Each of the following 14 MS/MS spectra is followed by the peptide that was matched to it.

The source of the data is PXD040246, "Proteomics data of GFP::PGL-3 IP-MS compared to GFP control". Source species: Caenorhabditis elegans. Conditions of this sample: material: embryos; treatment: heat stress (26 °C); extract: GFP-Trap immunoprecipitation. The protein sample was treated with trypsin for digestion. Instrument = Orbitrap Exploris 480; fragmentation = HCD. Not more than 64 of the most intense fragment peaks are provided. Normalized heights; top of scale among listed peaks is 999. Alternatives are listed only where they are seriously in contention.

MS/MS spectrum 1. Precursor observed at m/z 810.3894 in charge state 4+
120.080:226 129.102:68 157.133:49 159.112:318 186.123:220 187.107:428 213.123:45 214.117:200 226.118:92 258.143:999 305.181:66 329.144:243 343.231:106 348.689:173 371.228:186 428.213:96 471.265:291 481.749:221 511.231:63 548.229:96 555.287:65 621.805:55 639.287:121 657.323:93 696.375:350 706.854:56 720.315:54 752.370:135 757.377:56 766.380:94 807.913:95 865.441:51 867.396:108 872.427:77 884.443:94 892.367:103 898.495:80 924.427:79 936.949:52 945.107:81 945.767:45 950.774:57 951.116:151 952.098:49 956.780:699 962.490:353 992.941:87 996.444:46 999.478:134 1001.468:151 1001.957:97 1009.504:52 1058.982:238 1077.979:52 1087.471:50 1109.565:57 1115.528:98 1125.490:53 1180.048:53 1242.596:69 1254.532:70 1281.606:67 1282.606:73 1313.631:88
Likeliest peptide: SVALPPGMQQIDEEETTVADKDSTPQPQAR
Posterior probability: 90%
Error: -5.4 ppm
Marked peaks:
120.080 226 n/a
129.102 68 n/a
157.133 49 n/a
159.112 318 a2
186.123 220 n/a
187.107 428 b2
213.123 45 n/a
214.117 200 n/a
226.118 92 internal-PQ
258.143 999 b3
305.181 66 n/a
329.144 243 n/a
343.231 106 a4
348.689 173 y6 2+
371.228 186 b4
428.213 96 n/a
471.265 291 y4
481.749 221 n/a
511.231 63 internal-PPGMQ
548.229 96 n/a
555.287 65 y10-H2O 2+
621.805 55 y11 2+
639.287 121 internal-PPGMQQ
657.323 93 y12 2+
696.375 350 y6
706.854 56 y13 2+
720.315 54 n/a
752.370 135 n/a
757.377 56 y14 2+
766.380 94 n/a
807.913 95 y15 2+
865.441 51 n/a
867.396 108 n/a
872.427 77 y16 2+
884.443 94 y8
892.367 103 n/a
898.495 80 n/a
924.427 79 y25 3+
936.949 52 y17 2+
945.107 81 n/a
945.767 45 n/a
950.774 57 n/a
951.116 151 n/a
952.098 49 n/a
956.780 699 y26 3+
962.490 353 n/a
992.941 87 y18-NH3 2+
996.444 46 n/a
999.478 134 y9
1001.468 151 y18 2+
1001.957 97 n/a
1009.504 52 b10
1058.982 238 y19 2+
1077.979 52 n/a
1087.471 50 n/a
1109.565 57 y10-H2O
1115.528 98 y20 2+
1125.490 53 n/a
1180.048 53 n/a
1242.596 69 y11
1254.532 70 n/a
1281.606 67 n/a
1282.606 73 n/a
1313.631 88 y12

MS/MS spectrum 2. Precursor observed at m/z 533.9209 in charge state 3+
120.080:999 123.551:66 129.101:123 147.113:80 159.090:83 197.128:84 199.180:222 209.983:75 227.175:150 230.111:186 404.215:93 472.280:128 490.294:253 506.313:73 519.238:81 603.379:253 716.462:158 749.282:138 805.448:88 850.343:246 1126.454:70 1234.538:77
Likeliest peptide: IITQFFTDDDAGEK
Posterior probability: 90%
Error: -3.5 ppm
Marked peaks:
120.080 999 imm. F
123.551 66 n/a
129.101 123 y1-H2O
147.113 80 y1
159.090 83 n/a
197.128 84 n/a
199.180 222 a2
209.983 75 n/a
227.175 150 b2
230.111 186 internal-TQ
404.215 93 y4
472.280 128 n/a
490.294 253 n/a
506.313 73 n/a
519.238 81 y5
603.379 253 n/a
716.462 158 n/a
749.282 138 y7
805.448 88 n/a
850.343 246 y8
1126.454 70 y10-H2O
1234.538 77 n/a

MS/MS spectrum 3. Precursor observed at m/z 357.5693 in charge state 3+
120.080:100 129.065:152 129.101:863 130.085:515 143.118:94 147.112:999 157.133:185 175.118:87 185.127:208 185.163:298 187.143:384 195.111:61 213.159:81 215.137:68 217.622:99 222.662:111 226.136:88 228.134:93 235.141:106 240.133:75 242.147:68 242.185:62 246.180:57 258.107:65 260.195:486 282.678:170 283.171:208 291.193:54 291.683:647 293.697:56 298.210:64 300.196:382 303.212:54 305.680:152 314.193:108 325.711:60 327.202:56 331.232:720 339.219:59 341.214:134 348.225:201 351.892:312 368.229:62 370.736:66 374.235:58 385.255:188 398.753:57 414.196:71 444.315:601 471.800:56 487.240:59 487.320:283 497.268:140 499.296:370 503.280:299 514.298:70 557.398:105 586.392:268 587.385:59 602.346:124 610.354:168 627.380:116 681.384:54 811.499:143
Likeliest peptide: KKQELLALK
Posterior probability: 99%
Error: +0.1 ppm
Marked peaks:
120.080 100 n/a
129.065 152 n/a
129.101 863 b2 2+
130.085 515 y1-NH3
143.118 94 n/a
147.112 999 y1
157.133 185 internal-LA-CO
175.118 87 n/a
185.127 208 internal-LA
185.163 298 n/a
187.143 384 n/a
195.111 61 n/a
213.159 81 n/a
215.137 68 n/a
217.622 99 n/a
222.662 111 y4 2+
226.136 88 n/a
228.134 93 n/a
235.141 106 n/a
240.133 75 n/a
242.147 68 n/a
242.185 62 y2-H2O
246.180 57 n/a
258.107 65 internal-QE
260.195 486 y2
282.678 170 n/a
283.171 208 n/a
291.193 54 n/a
291.683 647 n/a
293.697 56 n/a
298.210 64 internal-LLA
300.196 382 n/a
303.212 54 n/a
305.680 152 b5-NH3 2+
314.193 108 b5 2+
325.711 60 n/a
327.202 56 n/a
331.232 720 y3
339.219 59 n/a
341.214 134 n/a
348.225 201 n/a
351.892 312 prec-NH3 3+
368.229 62 b3-NH3
370.736 66 b6 2+
374.235 58 n/a
385.255 188 b3
398.753 57 y7-H2O 2+
414.196 71 n/a
444.315 601 y4
471.800 56 y8 2+
487.240 59 n/a
487.320 283 n/a
497.268 140 b4-NH3
499.296 370 n/a
503.280 299 n/a
514.298 70 b4
557.398 105 y5
586.392 268 n/a
587.385 59 n/a
602.346 124 n/a
610.354 168 b5-NH3
627.380 116 b5
681.384 54 n/a
811.499 143 b7

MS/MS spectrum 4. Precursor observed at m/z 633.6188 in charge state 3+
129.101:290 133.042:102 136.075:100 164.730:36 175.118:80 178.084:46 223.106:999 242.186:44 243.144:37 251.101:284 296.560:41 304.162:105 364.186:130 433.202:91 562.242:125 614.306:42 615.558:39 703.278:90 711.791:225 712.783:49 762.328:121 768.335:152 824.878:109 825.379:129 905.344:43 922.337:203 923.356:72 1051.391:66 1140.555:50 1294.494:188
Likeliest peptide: SYLLKNEEC[Carbamidomethyl]EAEEER
Posterior probability: 99%
Error: -0.9 ppm
Marked peaks:
129.101 290 n/a
133.042 102 imm. C(cam)
136.075 100 imm. Y
164.730 36 n/a
175.118 80 y1
178.084 46 n/a
223.106 999 a2
242.186 44 internal-LK
243.144 37 internal-KN
251.101 284 b2
296.560 41 n/a
304.162 105 y2
364.186 130 b3
433.202 91 y3
562.242 125 y4
614.306 42 n/a
615.558 39 n/a
703.278 90 y11-NH3 2+
711.791 225 y11 2+
712.783 49 n/a
762.328 121 y6
768.335 152 y12 2+
824.878 109 y13 2+
825.379 129 y13 2+ isotope
905.344 43 y7-NH3
922.337 203 n/a
923.356 72 n/a
1051.391 66 y8
1140.555 50 n/a
1294.494 188 y10

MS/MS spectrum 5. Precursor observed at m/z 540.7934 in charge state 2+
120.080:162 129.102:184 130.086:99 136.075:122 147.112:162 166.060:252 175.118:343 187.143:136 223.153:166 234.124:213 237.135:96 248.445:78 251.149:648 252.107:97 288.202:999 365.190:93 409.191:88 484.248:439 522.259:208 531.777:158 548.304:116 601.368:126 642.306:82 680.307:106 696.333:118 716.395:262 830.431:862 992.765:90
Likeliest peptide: LHNDVVDLR
Posterior probability: 99%
Error: -0.1 ppm
Marked peaks:
120.080 162 n/a
129.102 184 n/a
130.086 99 n/a
136.075 122 n/a
147.112 162 n/a
166.060 252 n/a
175.118 343 y1
187.143 136 n/a
223.153 166 a2
234.124 213 n/a
237.135 96 n/a
248.445 78 n/a
251.149 648 b2
252.107 97 internal-HN
288.202 999 y2
365.190 93 b3
409.191 88 n/a
484.248 439 y8 2+
522.259 208 n/a
531.777 158 prec-H2O 2+
548.304 116 n/a
601.368 126 y5
642.306 82 n/a
680.307 106 n/a
696.333 118 n/a
716.395 262 y6
830.431 862 y7
992.765 90 n/a

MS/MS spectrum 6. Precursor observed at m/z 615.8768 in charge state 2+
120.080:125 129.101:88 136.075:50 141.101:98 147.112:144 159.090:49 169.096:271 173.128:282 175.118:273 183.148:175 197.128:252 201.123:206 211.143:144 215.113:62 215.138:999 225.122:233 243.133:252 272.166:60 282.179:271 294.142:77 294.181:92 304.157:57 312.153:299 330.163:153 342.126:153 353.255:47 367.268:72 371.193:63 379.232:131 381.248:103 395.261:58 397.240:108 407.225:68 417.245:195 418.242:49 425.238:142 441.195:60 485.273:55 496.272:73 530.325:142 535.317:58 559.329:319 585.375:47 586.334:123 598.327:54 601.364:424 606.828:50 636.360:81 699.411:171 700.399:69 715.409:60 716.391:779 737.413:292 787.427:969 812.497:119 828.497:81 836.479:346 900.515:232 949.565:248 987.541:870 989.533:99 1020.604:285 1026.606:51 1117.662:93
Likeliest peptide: LPALVTTQIFK
Posterior probability: 99%
Error: +0.6 ppm
Marked peaks:
120.080 125 imm. F
129.101 88 y1-H2O
136.075 50 n/a
141.101 98 n/a
147.112 144 y1
159.090 49 n/a
169.096 271 n/a
173.128 282 n/a
175.118 273 n/a
183.148 175 a2
197.128 252 n/a
201.123 206 n/a
211.143 144 b2
215.113 62 n/a
215.138 999 n/a
225.122 233 n/a
243.133 252 n/a
272.166 60 n/a
282.179 271 b3
294.142 77 n/a
294.181 92 y2
304.157 57 n/a
312.153 299 n/a
330.163 153 n/a
342.126 153 n/a
353.255 47 n/a
367.268 72 a4
371.193 63 n/a
379.232 131 n/a
381.248 103 internal-PALV
395.261 58 b4
397.240 108 n/a
407.225 68 n/a
417.245 195 n/a
418.242 49 n/a
425.238 142 n/a
441.195 60 n/a
485.273 55 n/a
496.272 73 n/a
530.325 142 n/a
535.317 58 y4
559.329 319 y10 2+
585.375 47 n/a
586.334 123 n/a
598.327 54 n/a
601.364 424 n/a
606.828 50 n/a
636.360 81 y5
699.411 171 n/a
700.399 69 n/a
715.409 60 n/a
716.391 779 n/a
737.413 292 y6
787.427 969 n/a
812.497 119 n/a
828.497 81 n/a
836.479 346 y7
900.515 232 n/a
949.565 248 y8
987.541 870 n/a
989.533 99 n/a
1020.604 285 y9
1026.606 51 n/a
1117.662 93 y10

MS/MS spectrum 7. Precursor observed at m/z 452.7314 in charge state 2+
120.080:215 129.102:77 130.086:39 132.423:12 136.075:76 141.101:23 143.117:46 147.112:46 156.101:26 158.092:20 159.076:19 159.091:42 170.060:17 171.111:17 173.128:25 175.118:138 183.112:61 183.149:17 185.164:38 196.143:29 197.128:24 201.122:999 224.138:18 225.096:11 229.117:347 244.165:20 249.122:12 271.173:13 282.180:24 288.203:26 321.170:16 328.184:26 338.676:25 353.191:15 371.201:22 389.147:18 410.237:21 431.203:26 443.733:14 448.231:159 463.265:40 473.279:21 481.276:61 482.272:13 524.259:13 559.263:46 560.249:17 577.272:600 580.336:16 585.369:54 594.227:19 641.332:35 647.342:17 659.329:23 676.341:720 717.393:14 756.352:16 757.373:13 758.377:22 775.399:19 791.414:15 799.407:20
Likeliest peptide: DLVEC[Carbamidomethyl]LR
Posterior probability: 98%
Error: -0.2 ppm
Marked peaks:
120.080 215 n/a
129.102 77 n/a
130.086 39 n/a
132.423 12 n/a
136.075 76 n/a
141.101 23 n/a
143.117 46 n/a
147.112 46 n/a
156.101 26 n/a
158.092 20 y1-NH3
159.076 19 n/a
159.091 42 n/a
170.060 17 n/a
171.111 17 n/a
173.128 25 n/a
175.118 138 y1
183.112 61 n/a
183.149 17 n/a
185.164 38 n/a
196.143 29 n/a
197.128 24 n/a
201.122 999 a2
224.138 18 n/a
225.096 11 n/a
229.117 347 b2
244.165 20 n/a
249.122 12 n/a
271.173 13 y2-NH3
282.180 24 n/a
288.203 26 y2
321.170 16 n/a
328.184 26 b3
338.676 25 y5 2+
353.191 15 n/a
371.201 22 n/a
389.147 18 internal-VEC[Carbamidomethyl]
410.237 21 n/a
431.203 26 y3-NH3
443.733 14 n/a
448.231 159 y3
463.265 40 n/a
473.279 21 n/a
481.276 61 n/a
482.272 13 n/a
524.259 13 n/a
559.263 46 y4-H2O
560.249 17 y4-NH3
577.272 600 y4
580.336 16 n/a
585.369 54 n/a
594.227 19 n/a
641.332 35 n/a
647.342 17 n/a
659.329 23 n/a
676.341 720 y5
717.393 14 n/a
756.352 16 n/a
757.373 13 n/a
758.377 22 n/a
775.399 19 n/a
791.414 15 n/a
799.407 20 n/a

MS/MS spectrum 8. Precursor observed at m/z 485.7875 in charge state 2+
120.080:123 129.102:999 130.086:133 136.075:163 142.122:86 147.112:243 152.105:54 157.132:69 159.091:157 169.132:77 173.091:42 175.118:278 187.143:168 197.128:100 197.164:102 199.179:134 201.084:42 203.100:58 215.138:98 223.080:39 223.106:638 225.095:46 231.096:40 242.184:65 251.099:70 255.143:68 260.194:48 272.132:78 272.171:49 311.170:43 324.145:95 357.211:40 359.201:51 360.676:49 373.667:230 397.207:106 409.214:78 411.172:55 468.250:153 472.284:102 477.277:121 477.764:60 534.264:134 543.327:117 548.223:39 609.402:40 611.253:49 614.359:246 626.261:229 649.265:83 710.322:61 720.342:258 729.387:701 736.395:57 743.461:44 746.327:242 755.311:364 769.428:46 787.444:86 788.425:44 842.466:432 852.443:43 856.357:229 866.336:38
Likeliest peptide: KLDAALSPR
Posterior probability: 99%
Error: -0.3 ppm
Marked peaks:
120.080 123 n/a
129.102 999 n/a
130.086 133 n/a
136.075 163 n/a
142.122 86 n/a
147.112 243 n/a
152.105 54 n/a
157.132 69 n/a
159.091 157 n/a
169.132 77 n/a
173.091 42 n/a
175.118 278 y1
187.143 168 n/a
197.128 100 n/a
197.164 102 n/a
199.179 134 n/a
201.084 42 n/a
203.100 58 n/a
215.138 98 n/a
223.080 39 n/a
223.106 638 n/a
225.095 46 n/a
231.096 40 n/a
242.184 65 b2
251.099 70 n/a
255.143 68 y2-NH3
260.194 48 n/a
272.132 78 n/a
272.171 49 y2
311.170 43 n/a
324.145 95 n/a
357.211 40 b3
359.201 51 y3
360.676 49 n/a
373.667 230 n/a
397.207 106 n/a
409.214 78 n/a
411.172 55 n/a
468.250 153 n/a
472.284 102 y4
477.277 121 prec-NH3 2+
477.764 60 n/a
534.264 134 n/a
543.327 117 y5
548.223 39 n/a
609.402 40 n/a
611.253 49 n/a
614.359 246 y6
626.261 229 n/a
649.265 83 n/a
710.322 61 n/a
720.342 258 n/a
729.387 701 y7
736.395 57 n/a
743.461 44 n/a
746.327 242 n/a
755.311 364 n/a
769.428 46 n/a
787.444 86 n/a
788.425 44 n/a
842.466 432 y8
852.443 43 n/a
856.357 229 n/a
866.336 38 n/a

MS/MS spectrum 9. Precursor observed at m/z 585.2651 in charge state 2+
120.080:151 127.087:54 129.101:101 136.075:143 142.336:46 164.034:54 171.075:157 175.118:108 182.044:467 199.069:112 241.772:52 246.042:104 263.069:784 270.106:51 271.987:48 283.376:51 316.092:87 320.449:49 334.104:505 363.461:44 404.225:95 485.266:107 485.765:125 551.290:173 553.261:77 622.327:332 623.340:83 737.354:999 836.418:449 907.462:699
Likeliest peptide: DM[Oxidation]AVDAFSAAR
Posterior probability: 99%
Error: -2.2 ppm
Marked peaks:
120.080 151 imm. F
127.087 54 n/a
129.101 101 n/a
136.075 143 n/a
142.336 46 n/a
164.034 54 n/a
171.075 157 n/a
175.118 108 y1
182.044 467 n/a
199.069 112 b2-CH4SO
241.772 52 n/a
246.042 104 n/a
263.069 784 b2
270.106 51 b3-CH4SO
271.987 48 n/a
283.376 51 n/a
316.092 87 b3-H2O
320.449 49 n/a
334.104 505 b3
363.461 44 n/a
404.225 95 y4
485.266 107 n/a
485.765 125 n/a
551.290 173 y5
553.261 77 prec-CH4SO 2+
622.327 332 y6
623.340 83 n/a
737.354 999 y7
836.418 449 y8
907.462 699 y9

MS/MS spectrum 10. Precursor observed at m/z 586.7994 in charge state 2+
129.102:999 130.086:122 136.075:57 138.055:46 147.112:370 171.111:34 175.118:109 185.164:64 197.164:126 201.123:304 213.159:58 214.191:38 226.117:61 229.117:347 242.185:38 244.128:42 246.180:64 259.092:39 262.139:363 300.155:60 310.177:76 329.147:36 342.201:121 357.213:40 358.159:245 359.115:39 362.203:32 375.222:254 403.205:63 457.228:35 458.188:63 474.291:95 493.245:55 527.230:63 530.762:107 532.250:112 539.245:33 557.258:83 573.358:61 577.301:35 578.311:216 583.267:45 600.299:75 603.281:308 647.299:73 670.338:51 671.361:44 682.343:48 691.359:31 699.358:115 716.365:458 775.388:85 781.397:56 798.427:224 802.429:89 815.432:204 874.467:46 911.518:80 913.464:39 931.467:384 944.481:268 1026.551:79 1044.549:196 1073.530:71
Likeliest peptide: VEEVLAENNR
Posterior probability: 99%
Error: +0.8 ppm
Marked peaks:
129.102 999 n/a
130.086 122 n/a
136.075 57 n/a
138.055 46 n/a
147.112 370 n/a
171.111 34 n/a
175.118 109 y1
185.164 64 n/a
197.164 126 n/a
201.123 304 a2
213.159 58 n/a
214.191 38 n/a
226.117 61 n/a
229.117 347 b2
242.185 38 n/a
244.128 42 n/a
246.180 64 n/a
259.092 39 n/a
262.139 363 n/a
300.155 60 n/a
310.177 76 n/a
329.147 36 n/a
342.201 121 internal-EVL
357.213 40 n/a
358.159 245 b3
359.115 39 n/a
362.203 32 n/a
375.222 254 n/a
403.205 63 y3
457.228 35 b4
458.188 63 n/a
474.291 95 n/a
493.245 55 n/a
527.230 63 n/a
530.762 107 n/a
532.250 112 y4
539.245 33 n/a
557.258 83 n/a
573.358 61 n/a
577.301 35 n/a
578.311 216 n/a
583.267 45 n/a
600.299 75 n/a
603.281 308 y5
647.299 73 n/a
670.338 51 n/a
671.361 44 n/a
682.343 48 n/a
691.359 31 n/a
699.358 115 n/a
716.365 458 y6
775.388 85 n/a
781.397 56 n/a
798.427 224 n/a
802.429 89 n/a
815.432 204 y7
874.467 46 n/a
911.518 80 n/a
913.464 39 n/a
931.467 384 n/a
944.481 268 y8
1026.551 79 n/a
1044.549 196 n/a
1073.530 71 n/a

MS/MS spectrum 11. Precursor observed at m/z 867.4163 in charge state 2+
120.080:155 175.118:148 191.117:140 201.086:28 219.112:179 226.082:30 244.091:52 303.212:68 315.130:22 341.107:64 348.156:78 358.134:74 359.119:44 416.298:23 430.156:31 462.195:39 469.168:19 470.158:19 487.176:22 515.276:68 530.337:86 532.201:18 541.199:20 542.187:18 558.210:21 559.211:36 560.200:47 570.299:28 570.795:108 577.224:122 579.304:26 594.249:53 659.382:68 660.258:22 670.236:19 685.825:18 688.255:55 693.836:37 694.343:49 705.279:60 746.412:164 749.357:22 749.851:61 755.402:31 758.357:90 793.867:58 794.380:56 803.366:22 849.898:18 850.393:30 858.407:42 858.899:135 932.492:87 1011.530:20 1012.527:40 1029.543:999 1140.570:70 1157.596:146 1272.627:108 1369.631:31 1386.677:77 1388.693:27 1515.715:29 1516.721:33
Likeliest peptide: FAENDQPWSENIKR
Posterior probability: 99%
Error: +0.7 ppm
Marked peaks:
120.080 155 imm. F
175.118 148 y1
191.117 140 a2
201.086 28 internal-AE
219.112 179 b2
226.082 30 internal-EN-H2O
244.091 52 internal-EN
303.212 68 y2
315.130 22 internal-AEN
341.107 64 internal-END-H2O
348.156 78 b3
358.134 74 internal-NDQ
359.119 44 internal-END
416.298 23 y3
430.156 31 internal-AEND
462.195 39 b4
469.168 19 n/a
470.158 19 n/a
487.176 22 internal-ENDQ
515.276 68 y8 2+
530.337 86 y4
532.201 18 n/a
541.199 20 n/a
542.187 18 n/a
558.210 21 n/a
559.211 36 b5-H2O
560.200 47 b5-NH3
570.299 28 y9-H2O 2+
570.795 108 y9-NH3 2+
577.224 122 b5
579.304 26 y9 2+
594.249 53 n/a
659.382 68 y5
660.258 22 n/a
670.236 19 n/a
685.825 18 n/a
688.255 55 b6-NH3
693.836 37 y11 2+
694.343 49 y11 2+ isotope
705.279 60 b6
746.412 164 y6
749.357 22 y12-H2O 2+
749.851 61 y12-NH3 2+
755.402 31 n/a
758.357 90 y12 2+
793.867 58 y13 2+
794.380 56 n/a
803.366 22 n/a
849.898 18 n/a
850.393 30 n/a
858.407 42 prec-H2O 2+
858.899 135 prec-NH3 2+
932.492 87 y7
1011.530 20 y8-H2O
1012.527 40 y8-NH3
1029.543 999 y8
1140.570 70 y9-NH3
1157.596 146 y9
1272.627 108 y10
1369.631 31 y11-NH3
1386.677 77 y11
1388.693 27 n/a
1515.715 29 y12
1516.721 33 y12 isotope

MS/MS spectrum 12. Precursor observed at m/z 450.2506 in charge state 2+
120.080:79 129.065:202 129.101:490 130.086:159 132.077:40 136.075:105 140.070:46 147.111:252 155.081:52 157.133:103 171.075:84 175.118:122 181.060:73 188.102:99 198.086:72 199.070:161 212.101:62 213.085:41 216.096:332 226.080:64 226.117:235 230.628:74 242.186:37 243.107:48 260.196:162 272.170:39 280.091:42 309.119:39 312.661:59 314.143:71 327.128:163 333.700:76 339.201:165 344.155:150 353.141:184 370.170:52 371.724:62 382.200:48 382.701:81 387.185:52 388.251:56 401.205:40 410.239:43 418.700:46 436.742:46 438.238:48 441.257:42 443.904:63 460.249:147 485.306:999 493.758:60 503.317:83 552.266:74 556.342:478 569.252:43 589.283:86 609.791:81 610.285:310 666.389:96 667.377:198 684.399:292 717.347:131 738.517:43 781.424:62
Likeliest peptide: TNQAPQIK
Posterior probability: 99%
Error: -0.6 ppm
Marked peaks:
120.080 79 n/a
129.065 202 n/a
129.101 490 y1-H2O
130.086 159 y1-NH3
132.077 40 n/a
136.075 105 n/a
140.070 46 n/a
147.111 252 y1
155.081 52 n/a
157.133 103 n/a
171.075 84 n/a
175.118 122 n/a
181.060 73 n/a
188.102 99 a2
198.086 72 b2-H2O
199.070 161 b2-NH3
212.101 62 n/a
213.085 41 n/a
216.096 332 b2
226.080 64 n/a
226.117 235 internal-PQ
230.628 74 n/a
242.186 37 y2-H2O
243.107 48 internal-NQ
260.196 162 y2
272.170 39 n/a
280.091 42 n/a
309.119 39 n/a
312.661 59 n/a
314.143 71 internal-NQA
327.128 163 b3-NH3
333.700 76 n/a
339.201 165 internal-PQI
344.155 150 b3
353.141 184 n/a
370.170 52 n/a
371.724 62 n/a
382.200 48 n/a
382.701 81 n/a
387.185 52 n/a
388.251 56 y3
401.205 40 n/a
410.239 43 internal-APQI
418.700 46 n/a
436.742 46 n/a
438.238 48 n/a
441.257 42 n/a
443.904 63 n/a
460.249 147 n/a
485.306 999 y4
493.758 60 n/a
503.317 83 n/a
552.266 74 n/a
556.342 478 y5
569.252 43 n/a
589.283 86 n/a
609.791 81 n/a
610.285 310 n/a
666.389 96 n/a
667.377 198 y6-NH3
684.399 292 y6
717.347 131 n/a
738.517 43 n/a
781.424 62 n/a

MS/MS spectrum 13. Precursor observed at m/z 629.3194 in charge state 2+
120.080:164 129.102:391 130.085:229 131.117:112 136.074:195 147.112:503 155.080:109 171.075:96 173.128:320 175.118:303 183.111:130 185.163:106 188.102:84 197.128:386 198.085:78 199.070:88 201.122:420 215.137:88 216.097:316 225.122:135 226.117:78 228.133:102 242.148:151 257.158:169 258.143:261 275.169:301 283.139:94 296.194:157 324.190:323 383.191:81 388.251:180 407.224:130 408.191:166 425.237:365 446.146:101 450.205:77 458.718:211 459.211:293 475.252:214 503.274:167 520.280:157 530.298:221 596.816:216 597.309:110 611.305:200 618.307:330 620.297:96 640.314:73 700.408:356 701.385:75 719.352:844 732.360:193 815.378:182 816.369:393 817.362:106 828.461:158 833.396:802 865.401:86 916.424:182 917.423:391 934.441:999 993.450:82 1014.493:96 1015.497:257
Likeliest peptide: [Gln->pyro-Glu]-QIVTNTDDIQK
Posterior probability: 99%
Error: -0.5 ppm
Marked peaks:
120.080 164 n/a
129.102 391 y1-H2O
130.085 229 y1-NH3
131.117 112 n/a
136.074 195 n/a
147.112 503 y1
155.080 109 n/a
171.075 96 n/a
173.128 320 internal-VT-CO
175.118 303 n/a
183.111 130 internal-VT-H2O
185.163 106 n/a
188.102 84 internal-TN-CO
197.128 386 a2
198.085 78 internal-TN-H2O
199.070 88 n/a
201.122 420 internal-VT
215.137 88 n/a
216.097 316 internal-TN
225.122 135 b2
226.117 78 n/a
228.133 102 n/a
242.148 151 internal-IQ
257.158 169 y2-H2O
258.143 261 y2-NH3
275.169 301 y2
283.139 94 n/a
296.194 157 a3
324.190 323 b3
383.191 81 n/a
388.251 180 y3
407.224 130 b4-H2O
408.191 166 y7-H2O 2+
425.237 365 b4
446.146 101 internal-NTDD
450.205 77 n/a
458.718 211 y8-H2O 2+
459.211 293 y8-NH3 2+
475.252 214 n/a
503.274 167 y4
520.280 157 n/a
530.298 221 n/a
596.816 216 n/a
597.309 110 n/a
611.305 200 n/a
618.307 330 y5
620.297 96 n/a
640.314 73 n/a
700.408 356 n/a
701.385 75 n/a
719.352 844 y6
732.360 193 n/a
815.378 182 y7-H2O
816.369 393 y7-NH3
817.362 106 n/a
828.461 158 n/a
833.396 802 y7
865.401 86 n/a
916.424 182 y8-H2O
917.423 391 y8-NH3
934.441 999 y8
993.450 82 n/a
1014.493 96 n/a
1015.497 257 y9-H2O

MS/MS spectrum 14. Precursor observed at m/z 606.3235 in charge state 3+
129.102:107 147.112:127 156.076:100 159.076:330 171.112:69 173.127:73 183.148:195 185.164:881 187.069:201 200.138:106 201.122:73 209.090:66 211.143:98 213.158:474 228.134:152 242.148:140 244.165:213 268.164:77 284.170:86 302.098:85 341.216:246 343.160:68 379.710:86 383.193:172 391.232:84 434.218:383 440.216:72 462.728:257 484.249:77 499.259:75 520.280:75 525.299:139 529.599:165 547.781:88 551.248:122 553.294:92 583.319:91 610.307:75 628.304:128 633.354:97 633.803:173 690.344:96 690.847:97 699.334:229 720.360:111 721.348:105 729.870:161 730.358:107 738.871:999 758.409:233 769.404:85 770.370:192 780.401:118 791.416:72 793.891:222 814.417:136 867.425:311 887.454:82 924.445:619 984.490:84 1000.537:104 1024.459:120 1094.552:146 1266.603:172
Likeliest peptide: VIQPLGDGLGPAAENTHK
Posterior probability: 99%
Error: +0.4 ppm
Marked peaks:
129.102 107 y1-H2O
147.112 127 y1
156.076 100 n/a
159.076 330 n/a
171.112 69 internal-LG
173.127 73 n/a
183.148 195 internal-PL-CO
185.164 881 a2
187.069 201 n/a
200.138 106 n/a
201.122 73 n/a
209.090 66 n/a
211.143 98 internal-PL
213.158 474 b2
228.134 152 internal-GLG
242.148 140 internal-IQ
244.165 213 n/a
268.164 77 internal-PLG
284.170 86 y2
302.098 85 n/a
341.216 246 b3
343.160 68 internal-LGDG
379.710 86 n/a
383.193 172 internal-PLGD
391.232 84 n/a
434.218 383 y8 2+
440.216 72 n/a
462.728 257 y9 2+
484.249 77 n/a
499.259 75 y4
520.280 75 n/a
525.299 139 n/a
529.599 165 n/a
547.781 88 y11 2+
551.248 122 n/a
553.294 92 internal-PLGDGL
583.319 91 n/a
610.307 75 n/a
628.304 128 y5
633.354 97 n/a
633.803 173 y13 2+
690.344 96 y14 2+
690.847 97 y14 2+ isotope
699.334 229 y6
720.360 111 n/a
721.348 105 n/a
729.870 161 y15-H2O 2+
730.358 107 y15-NH3 2+
738.871 999 y15 2+
758.409 233 n/a
769.404 85 n/a
770.370 192 y7
780.401 118 n/a
791.416 72 n/a
793.891 222 y16-H2O 2+
814.417 136 n/a
867.425 311 y8
887.454 82 n/a
924.445 619 y9
984.490 84 n/a
1000.537 104 n/a
1024.459 120 n/a
1094.552 146 y11
1266.603 172 y13